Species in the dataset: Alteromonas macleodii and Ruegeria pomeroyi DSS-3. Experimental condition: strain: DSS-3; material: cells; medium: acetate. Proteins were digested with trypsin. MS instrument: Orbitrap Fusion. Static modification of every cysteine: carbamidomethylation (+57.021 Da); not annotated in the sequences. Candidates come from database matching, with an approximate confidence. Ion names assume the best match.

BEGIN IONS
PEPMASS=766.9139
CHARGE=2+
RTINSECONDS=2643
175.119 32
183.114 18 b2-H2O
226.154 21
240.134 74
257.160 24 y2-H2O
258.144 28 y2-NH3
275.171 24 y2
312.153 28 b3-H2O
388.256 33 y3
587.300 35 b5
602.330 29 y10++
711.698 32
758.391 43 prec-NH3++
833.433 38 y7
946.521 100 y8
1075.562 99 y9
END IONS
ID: VTEKEISKDDLQK (firm, 99%)
Molecular formula: C65H113N17O25; Monoisotopic mass: 1531.8094 Da; Precursor error: +2.5 ppm; Intensity explained: 76%; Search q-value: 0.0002; Measured neutral mass: 1531.813 Da; Stretches of unproven order: V1-E3, S7-D10, Q12-K13